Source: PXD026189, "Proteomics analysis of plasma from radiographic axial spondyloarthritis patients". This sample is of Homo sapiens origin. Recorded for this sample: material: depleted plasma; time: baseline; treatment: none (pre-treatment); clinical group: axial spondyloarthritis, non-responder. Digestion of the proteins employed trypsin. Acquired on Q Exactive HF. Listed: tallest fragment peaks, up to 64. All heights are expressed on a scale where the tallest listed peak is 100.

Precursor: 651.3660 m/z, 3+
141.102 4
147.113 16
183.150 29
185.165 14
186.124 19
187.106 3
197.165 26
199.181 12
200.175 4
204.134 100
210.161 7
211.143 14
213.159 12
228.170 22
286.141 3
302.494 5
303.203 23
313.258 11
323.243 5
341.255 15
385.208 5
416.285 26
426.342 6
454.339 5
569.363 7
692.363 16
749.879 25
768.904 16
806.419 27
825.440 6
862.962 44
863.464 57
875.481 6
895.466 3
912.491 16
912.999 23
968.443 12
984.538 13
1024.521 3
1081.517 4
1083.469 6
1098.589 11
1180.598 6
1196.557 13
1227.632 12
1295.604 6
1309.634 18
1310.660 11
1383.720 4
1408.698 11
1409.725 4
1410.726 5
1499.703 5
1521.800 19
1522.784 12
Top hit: KVLLDGVQ(deam)NPRAEDLVGK 98%
Modifications: deamidation on Q8; Precursor mass error: +1.2 ppm; Intensity explained: 73%; Backbone bonds with an ion: 12 of 17; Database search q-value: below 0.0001; Protein: Complement C3 (C3, P01024); Species: Homo sapiens; Measured neutral mass: 1951.076 Da; Residues the ladder does not order: G6-V7, P10-D14
Fragment annotation:
mz,ion
147.113,y1
185.165,internal-VL-CO
186.124,y2-H2O
187.106,y2-NH3
200.175,a2
204.134,y2
210.161,b2-H2O
211.143,b2-NH3
213.159,internal-VL
228.170,b2
286.141,internal-LDG
303.203,y3
313.258,a3
323.243,b3-H2O
341.255,b3
385.208,internal-LDGV
416.285,y4
426.342,a4
454.339,b4
569.363,b5
692.363,y13²⁺
749.879,y14²⁺
768.904,b14²⁺
806.419,y15²⁺
825.440,b15²⁺
862.962,y16²⁺
863.464,y16²⁺ iso1
912.491,y17²⁺
912.999,y17²⁺ iso1
984.538,y9
1098.589,y10
1227.632,y11
1383.720,y13